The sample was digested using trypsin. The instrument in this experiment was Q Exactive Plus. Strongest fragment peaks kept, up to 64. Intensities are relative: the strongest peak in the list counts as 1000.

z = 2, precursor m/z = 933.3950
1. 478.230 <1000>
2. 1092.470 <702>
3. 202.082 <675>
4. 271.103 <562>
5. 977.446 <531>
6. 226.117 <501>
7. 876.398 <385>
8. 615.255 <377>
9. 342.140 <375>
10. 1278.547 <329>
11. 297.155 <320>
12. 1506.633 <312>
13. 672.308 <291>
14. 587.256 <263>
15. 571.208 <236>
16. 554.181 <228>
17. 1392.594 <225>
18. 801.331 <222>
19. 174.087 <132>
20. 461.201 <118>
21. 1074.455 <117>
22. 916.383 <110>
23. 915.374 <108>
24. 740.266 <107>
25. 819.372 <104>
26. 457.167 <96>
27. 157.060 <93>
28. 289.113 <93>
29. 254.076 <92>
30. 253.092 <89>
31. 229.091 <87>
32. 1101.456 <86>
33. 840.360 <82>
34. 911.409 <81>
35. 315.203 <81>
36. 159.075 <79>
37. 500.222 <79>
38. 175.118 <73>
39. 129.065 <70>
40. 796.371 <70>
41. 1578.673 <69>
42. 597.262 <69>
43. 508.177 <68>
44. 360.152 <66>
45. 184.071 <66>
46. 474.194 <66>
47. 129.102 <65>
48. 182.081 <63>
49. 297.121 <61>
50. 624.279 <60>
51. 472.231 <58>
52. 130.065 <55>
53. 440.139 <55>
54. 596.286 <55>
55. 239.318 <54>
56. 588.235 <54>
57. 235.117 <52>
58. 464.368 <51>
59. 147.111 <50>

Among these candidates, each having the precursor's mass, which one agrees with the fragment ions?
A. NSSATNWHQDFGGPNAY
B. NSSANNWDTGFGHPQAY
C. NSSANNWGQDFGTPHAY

NSSANNWDTGFGHPQAY (B).

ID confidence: 0.99
Labelled peaks: y1 at 182.081 | y4 at 478.230 | y6 at 672.308 | y7 at 819.372 | y8 at 876.398 | y9 at 977.446 | y10 at 1092.470 | y11 at 1278.547 | y12 at 1392.594 | y13 at 1506.633 | b2 at 202.082 | b3 at 289.113 | b4 at 360.152 | b5 at 474.194 | b6 at 588.235 | y4-NH3 at 461.201 | y10-H2O at 1074.455 | b2-H2O at 184.071 | b3-H2O at 271.103 | b4-H2O at 342.140 | b5-NH3 at 457.167 | b6-NH3 at 571.208 | a2 at 174.087 | internal-SA at 159.075 | internal-PQ at 226.117 | internal-NN at 229.091 | internal-HP at 235.117 | internal-PQA at 297.155